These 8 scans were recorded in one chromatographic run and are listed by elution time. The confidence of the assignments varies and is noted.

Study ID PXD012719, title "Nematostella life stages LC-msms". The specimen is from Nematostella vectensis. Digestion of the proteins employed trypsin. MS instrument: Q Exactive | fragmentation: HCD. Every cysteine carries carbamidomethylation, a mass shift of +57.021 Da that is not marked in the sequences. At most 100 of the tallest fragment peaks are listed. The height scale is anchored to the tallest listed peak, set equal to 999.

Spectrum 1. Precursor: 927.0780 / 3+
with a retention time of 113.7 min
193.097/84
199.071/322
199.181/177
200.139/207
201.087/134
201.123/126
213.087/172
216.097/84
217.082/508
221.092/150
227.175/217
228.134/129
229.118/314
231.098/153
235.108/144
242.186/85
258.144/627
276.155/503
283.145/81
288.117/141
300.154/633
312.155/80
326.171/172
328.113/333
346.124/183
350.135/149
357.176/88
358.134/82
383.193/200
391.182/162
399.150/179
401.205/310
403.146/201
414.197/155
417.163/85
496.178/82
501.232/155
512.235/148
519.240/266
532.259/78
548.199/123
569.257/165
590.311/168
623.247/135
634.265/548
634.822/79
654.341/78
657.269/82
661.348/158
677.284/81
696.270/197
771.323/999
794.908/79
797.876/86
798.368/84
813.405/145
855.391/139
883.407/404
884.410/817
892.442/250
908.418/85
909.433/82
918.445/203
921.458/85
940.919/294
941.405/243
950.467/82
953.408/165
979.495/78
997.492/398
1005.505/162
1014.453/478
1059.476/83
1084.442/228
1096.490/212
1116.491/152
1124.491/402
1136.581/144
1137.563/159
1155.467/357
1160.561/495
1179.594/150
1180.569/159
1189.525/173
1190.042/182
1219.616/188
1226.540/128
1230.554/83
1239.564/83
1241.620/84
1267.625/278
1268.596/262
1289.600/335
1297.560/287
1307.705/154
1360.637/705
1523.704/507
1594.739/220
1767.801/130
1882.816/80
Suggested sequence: AIDTEGYFDGNAYAEYLLHDQDEK via the M+2 peak
Conf.: confident
Assignments: [(193.097, "int(GY-CO)"), (199.071, "int(DT-H2O)"), (199.181, "int(LL-CO)"), (201.087, "int(AE)"), (201.123, "int(ID-CO)"), (213.087, "int(TE-H2O)"), (217.082, "int(DT)"), (221.092, "int(GY)"), (227.175, "int(LL)"), (229.118, "int(ID)"), (231.098, "int(TE)"), (235.108, "int(AY)"), (258.144, "y2-H2O"), (276.155, "y2"), (288.117, "int(TEG)"), (300.154, "b3"), (328.113, "int(DTE-H2O)"), (346.124, "int(DTE)"), (350.135, "int(EGY)"), (358.134, "int(DGNA)"), (383.193, "b4-H2O"), (391.182, "y3"), (401.205, "b4"), (403.146, "int(DTEG)"), (496.178, "int(HDQD)"), (501.232, "y4-H2O"), (512.235, "b5-H2O"), (519.240, "y4"), (569.257, "b6-H2O"), (634.265, "y5"), (771.323, "y6"), (797.876, "y13++"), (883.407, "y15++"), (884.410, "y7"), (940.919, "y16++"), (979.495, "y8-H2O"), (997.492, "y8"), (1014.453, "y17++"), (1124.491, "y19++"), (1160.561, "y9"), (1289.600, "y10"), (1360.637, "y11"), (1523.704, "y12"), (1594.739, "y13")]

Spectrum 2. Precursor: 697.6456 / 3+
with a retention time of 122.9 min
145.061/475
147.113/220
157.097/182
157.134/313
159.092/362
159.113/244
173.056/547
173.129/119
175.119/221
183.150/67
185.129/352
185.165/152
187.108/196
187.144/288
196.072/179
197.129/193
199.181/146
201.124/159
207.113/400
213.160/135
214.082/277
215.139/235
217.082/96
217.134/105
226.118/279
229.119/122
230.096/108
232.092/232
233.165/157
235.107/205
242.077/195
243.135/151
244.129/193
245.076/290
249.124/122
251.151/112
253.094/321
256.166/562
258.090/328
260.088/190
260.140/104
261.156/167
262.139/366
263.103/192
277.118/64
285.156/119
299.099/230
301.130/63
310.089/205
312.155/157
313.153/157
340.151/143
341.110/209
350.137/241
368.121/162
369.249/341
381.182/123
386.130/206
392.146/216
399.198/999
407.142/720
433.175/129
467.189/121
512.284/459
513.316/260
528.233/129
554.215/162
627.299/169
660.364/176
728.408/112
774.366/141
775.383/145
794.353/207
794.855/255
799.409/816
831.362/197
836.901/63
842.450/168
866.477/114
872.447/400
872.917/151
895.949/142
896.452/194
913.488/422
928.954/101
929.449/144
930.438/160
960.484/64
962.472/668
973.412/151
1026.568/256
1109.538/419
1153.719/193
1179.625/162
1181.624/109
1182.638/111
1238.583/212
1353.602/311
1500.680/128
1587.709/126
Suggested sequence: DGSGSVSFDEFYTWIHDK via the M+1 peak
Conf.: confident
Assignments: [(145.061, "a2"), (147.113, "y1"), (159.092, "imm(W)"), (173.056, "b2"), (232.092, "a3"), (242.077, "b3-H2O"), (244.129, "y2-H2O"), (260.088, "b3"), (262.139, "y2"), (299.099, "b4-H2O"), (350.137, "int(SFD)"), (386.130, "b5-H2O"), (392.146, "int(FDE)"), (399.198, "y3"), (512.284, "y4"), (794.353, "y12++"), (794.855, "y12++ iso1"), (799.409, "y6"), (962.472, "y7"), (1109.538, "y8"), (1238.583, "y9"), (1353.602, "y10"), (1500.680, "y11"), (1587.709, "y12")]

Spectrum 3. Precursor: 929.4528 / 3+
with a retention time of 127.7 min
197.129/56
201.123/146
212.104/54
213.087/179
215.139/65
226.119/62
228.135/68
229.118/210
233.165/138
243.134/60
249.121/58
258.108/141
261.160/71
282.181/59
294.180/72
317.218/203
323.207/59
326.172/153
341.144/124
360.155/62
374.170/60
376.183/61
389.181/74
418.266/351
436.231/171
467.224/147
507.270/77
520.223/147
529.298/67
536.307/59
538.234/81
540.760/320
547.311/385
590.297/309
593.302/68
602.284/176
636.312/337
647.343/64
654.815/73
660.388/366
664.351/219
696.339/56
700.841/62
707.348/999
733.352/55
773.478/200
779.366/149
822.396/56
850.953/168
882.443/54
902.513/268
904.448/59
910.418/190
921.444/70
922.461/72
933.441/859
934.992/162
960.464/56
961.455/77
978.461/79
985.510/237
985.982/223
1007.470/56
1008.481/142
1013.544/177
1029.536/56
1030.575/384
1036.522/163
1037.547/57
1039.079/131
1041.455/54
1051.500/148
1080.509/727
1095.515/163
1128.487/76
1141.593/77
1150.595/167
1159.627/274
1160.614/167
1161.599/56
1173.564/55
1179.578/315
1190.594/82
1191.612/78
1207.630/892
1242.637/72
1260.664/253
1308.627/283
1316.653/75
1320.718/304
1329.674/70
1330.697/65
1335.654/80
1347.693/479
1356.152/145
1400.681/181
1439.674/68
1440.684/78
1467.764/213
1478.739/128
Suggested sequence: unassigned

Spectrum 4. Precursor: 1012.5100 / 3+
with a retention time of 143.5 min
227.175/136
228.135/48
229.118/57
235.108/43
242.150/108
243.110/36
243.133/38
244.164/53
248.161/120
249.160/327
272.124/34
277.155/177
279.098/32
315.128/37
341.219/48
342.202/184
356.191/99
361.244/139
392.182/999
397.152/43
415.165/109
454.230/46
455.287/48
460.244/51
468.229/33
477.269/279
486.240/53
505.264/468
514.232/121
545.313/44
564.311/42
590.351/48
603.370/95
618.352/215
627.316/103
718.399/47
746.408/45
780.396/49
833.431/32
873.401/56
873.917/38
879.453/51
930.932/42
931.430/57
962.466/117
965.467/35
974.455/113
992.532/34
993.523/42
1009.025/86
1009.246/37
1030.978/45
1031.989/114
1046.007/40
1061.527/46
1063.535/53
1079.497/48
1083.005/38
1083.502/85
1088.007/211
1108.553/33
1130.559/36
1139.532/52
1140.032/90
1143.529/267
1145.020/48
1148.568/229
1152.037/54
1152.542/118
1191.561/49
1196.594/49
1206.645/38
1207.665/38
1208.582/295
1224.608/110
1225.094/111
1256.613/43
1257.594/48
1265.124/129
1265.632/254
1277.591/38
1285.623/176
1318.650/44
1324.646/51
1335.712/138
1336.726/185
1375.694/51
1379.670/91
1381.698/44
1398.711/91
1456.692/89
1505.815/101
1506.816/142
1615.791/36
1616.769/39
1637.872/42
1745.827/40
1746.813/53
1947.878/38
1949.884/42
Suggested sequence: IYDIILQNLSDMSELHSVEDDLELTK via the M+2 peak
Conf.: confident
Assignments: [(227.175, "int(II)"), (228.135, "int(NL)"), (229.118, "int(DI)"), (242.150, "int(LQ)"), (243.110, "int(QN)"), (243.133, "int(EL)"), (248.161, "y2"), (249.160, "a2"), (277.155, "b2"), (279.098, "int(YD)"), (342.202, "int(DII)"), (356.191, "int(LQN)"), (361.244, "y3"), (392.182, "b3"), (455.287, "int(DIIL)"), (477.269, "a4"), (505.264, "b4"), (590.351, "a5"), (603.370, "y5"), (618.352, "b5"), (718.399, "y6"), (833.431, "y7"), (930.932, "y16++"), (931.430, "y16++ iso1"), (962.466, "y8"), (974.455, "y17++"), (1030.978, "y18++"), (1061.527, "y9"), (1079.497, "y19-NH3++"), (1088.007, "y19++"), (1130.559, "y10-H2O"), (1143.529, "y20-NH3++"), (1148.568, "y10"), (1152.037, "y20++"), (1152.542, "y20++ iso1"), (1208.582, "y21++"), (1256.613, "y22-NH3++"), (1265.124, "y22++"), (1265.632, "y22++ iso1"), (1285.623, "y11"), (1381.698, "y12-NH3"), (1398.711, "y12"), (1745.827, "y15"), (1947.878, "y17")]

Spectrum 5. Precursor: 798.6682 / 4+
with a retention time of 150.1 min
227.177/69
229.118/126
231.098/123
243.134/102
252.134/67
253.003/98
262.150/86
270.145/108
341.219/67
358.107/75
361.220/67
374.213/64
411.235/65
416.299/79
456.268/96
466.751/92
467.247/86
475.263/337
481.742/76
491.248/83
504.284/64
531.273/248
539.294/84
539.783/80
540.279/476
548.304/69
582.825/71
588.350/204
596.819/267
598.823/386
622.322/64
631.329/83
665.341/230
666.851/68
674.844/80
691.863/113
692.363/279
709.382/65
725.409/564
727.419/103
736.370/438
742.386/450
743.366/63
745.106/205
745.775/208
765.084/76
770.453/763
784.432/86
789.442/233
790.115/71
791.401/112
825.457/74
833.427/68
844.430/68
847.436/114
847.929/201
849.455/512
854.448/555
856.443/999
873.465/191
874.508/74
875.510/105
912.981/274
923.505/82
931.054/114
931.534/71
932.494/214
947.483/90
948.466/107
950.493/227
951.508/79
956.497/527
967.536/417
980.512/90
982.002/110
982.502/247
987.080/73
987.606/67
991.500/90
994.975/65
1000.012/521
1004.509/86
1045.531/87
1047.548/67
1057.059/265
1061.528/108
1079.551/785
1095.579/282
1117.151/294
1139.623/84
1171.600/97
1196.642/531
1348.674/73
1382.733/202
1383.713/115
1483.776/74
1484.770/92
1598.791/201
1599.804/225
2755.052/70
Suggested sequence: VNLSHNAITELSSLIDTWTQLEHLNVSR via the M+1 peak
Conf.: confident
Assignments: [(227.177, "int(LI)"), (229.118, "int(ID)"), (231.098, "int(TE)"), (243.134, "int(EL)"), (262.150, "y2"), (361.220, "y3"), (466.751, "b9-H2O++"), (467.247, "b9-NH3++"), (475.263, "y4"), (531.273, "b10-H2O++"), (539.294, "y9-H2O++"), (539.783, "y9-NH3++"), (540.279, "b10++"), (548.304, "y9++"), (588.350, "y5"), (596.819, "b11++"), (598.823, "y10++"), (631.329, "b12-H2O++"), (665.341, "b6"), (674.844, "b13-H2O++"), (691.863, "y11++"), (692.363, "y11++ iso1"), (725.409, "y6"), (736.370, "b7"), (742.386, "y12++"), (791.401, "y13-NH3++"), (847.436, "y14-H2O++"), (847.929, "y14-NH3++"), (849.455, "b8"), (854.448, "y7"), (856.443, "y14++"), (912.981, "y15++"), (932.494, "b9-H2O"), (947.483, "y16-H2O++"), (950.493, "b9"), (956.497, "y16++"), (967.536, "y8"), (991.500, "y17-NH3++"), (1000.012, "y17++"), (1047.548, "y18-H2O++"), (1061.528, "b10-H2O"), (1079.551, "b10"), (1095.579, "y9"), (1171.600, "y20++"), (1196.642, "y10"), (1348.674, "b13-H2O"), (1382.733, "y11"), (1483.776, "y12"), (1484.770, "y12 iso1"), (1598.791, "y13"), (1599.804, "y13 iso1")]

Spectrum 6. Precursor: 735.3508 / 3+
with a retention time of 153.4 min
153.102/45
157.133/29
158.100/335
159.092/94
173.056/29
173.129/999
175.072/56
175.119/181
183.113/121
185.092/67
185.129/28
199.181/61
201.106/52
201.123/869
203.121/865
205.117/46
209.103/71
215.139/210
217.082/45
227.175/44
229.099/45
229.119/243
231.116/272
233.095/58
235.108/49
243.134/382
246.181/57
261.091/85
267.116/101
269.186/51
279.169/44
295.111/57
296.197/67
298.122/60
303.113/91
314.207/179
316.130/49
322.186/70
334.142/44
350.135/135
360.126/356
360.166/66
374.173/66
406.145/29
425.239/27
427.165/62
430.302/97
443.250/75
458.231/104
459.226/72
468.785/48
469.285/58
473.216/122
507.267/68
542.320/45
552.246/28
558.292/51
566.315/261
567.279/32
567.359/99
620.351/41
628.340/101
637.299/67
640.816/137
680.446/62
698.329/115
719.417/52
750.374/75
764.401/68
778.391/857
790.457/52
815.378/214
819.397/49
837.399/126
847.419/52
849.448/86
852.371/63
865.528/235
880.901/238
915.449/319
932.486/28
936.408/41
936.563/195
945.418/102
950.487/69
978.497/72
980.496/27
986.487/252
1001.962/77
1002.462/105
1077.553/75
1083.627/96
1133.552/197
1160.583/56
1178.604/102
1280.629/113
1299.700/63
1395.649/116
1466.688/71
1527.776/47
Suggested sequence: SLLEMYADFFAHPDMFIR via the M+1 peak
Conf.: confident
Assignments: [(173.129, "a2"), (175.119, "y1"), (183.113, "b2-H2O"), (199.181, "int(LL-CO)"), (201.123, "b2"), (209.103, "int(AH)"), (215.139, "int(LE-CO)"), (227.175, "int(LL)"), (233.095, "int(EM-CO)"), (235.108, "int(YA)"), (243.134, "int(LE)"), (261.091, "int(EM)"), (267.116, "int(MY-CO)"), (295.111, "int(MY)"), (296.197, "b3-H2O"), (314.207, "b3"), (334.142, "int(ADF)"), (350.135, "int(YAD)"), (374.173, "int(LEM)"), (425.239, "b4-H2O"), (443.250, "b4"), (458.231, "y7++"), (566.315, "y4"), (567.279, "y9++"), (640.816, "y10++"), (698.329, "y11++"), (778.391, "y6"), (815.378, "y13++"), (880.901, "y14++"), (915.449, "y7"), (936.408, "y15-H2O++"), (945.418, "y15++"), (986.487, "y8"), (1001.962, "y16++"), (1002.462, "y16++ iso1"), (1133.552, "y9"), (1280.629, "y10"), (1395.649, "y11"), (1466.688, "y12")]

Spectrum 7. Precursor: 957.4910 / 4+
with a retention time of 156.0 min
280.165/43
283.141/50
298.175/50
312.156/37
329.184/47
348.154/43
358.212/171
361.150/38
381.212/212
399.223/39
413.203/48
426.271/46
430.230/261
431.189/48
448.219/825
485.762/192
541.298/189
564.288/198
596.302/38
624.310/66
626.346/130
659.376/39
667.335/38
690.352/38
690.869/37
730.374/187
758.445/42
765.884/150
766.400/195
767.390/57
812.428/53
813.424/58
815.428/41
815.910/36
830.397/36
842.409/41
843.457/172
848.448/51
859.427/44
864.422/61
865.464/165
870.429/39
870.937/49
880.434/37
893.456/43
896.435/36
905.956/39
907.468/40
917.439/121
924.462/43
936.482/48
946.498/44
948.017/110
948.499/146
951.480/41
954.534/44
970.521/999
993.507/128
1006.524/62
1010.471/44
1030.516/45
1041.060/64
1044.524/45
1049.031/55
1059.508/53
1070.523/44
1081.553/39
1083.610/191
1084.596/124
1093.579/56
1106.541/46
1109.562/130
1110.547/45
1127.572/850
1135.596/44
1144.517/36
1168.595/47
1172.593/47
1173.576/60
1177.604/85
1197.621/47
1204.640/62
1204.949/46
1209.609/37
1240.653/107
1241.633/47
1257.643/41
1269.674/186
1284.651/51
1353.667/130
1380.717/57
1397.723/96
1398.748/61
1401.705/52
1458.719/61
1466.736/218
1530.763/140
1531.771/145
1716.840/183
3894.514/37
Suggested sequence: N(deam)TPFLYDLVMTHALEWPSLTVQWLPDVTKPEGK
Conf.: likely
Lower-ranked matches: NTPFLYDLVMTHALEWPSLTVQWLPDVTKPEGK via the M+1 peak (unlikely)
Assignments, assuming the first: [(280.165, "int(PSL-H2O)"), (298.175, "int(PSL)"), (312.156, "int(PDV)"), (329.184, "int(TVQ)"), (358.212, "int(PFL)"), (399.223, "int(PSLT)"), (413.203, "y4-NH3"), (426.271, "int(VTKP)"), (430.230, "y4"), (485.762, "y9++"), (541.298, "y5-NH3"), (626.346, "y11-H2O++"), (659.376, "y6"), (690.869, "y12-NH3++"), (758.445, "y7"), (948.017, "y17++"), (970.521, "y9"), (1041.060, "y18++"), (1083.610, "y10"), (1106.541, "b19-H2O++"), (1197.621, "y21++"), (1257.643, "y22-NH3++"), (1269.674, "y11"), (1380.717, "y12-NH3"), (1397.723, "y12")]

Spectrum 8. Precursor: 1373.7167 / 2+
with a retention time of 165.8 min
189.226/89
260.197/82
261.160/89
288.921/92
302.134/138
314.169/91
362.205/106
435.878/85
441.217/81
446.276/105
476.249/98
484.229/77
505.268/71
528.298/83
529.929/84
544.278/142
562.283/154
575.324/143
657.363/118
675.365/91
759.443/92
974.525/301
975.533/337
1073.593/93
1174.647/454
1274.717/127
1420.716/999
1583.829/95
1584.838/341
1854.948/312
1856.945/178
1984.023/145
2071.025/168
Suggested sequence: FLTEALSQGDVYFVTVSQAIEWIK via the M+2 peak
Conf.: probable
Lower-ranked matches: FLTEALSQ(deam)GDVYFVTVSQAIEWIK via the M+1 peak (unlikely)
Assignments, assuming the first: [(260.197, "y2"), (261.160, "b2"), (302.134, "int(TEA)"), (314.169, "int(EAL)"), (362.205, "b3"), (446.276, "y3"), (544.278, "b5-H2O"), (562.283, "b5"), (575.324, "y4"), (657.363, "b6-H2O"), (675.365, "b6"), (759.443, "y6"), (974.525, "y8"), (975.533, "y8 iso1"), (1073.593, "y9"), (1174.647, "y10"), (1583.829, "y13"), (1584.838, "y13 iso1"), (1854.948, "y16")]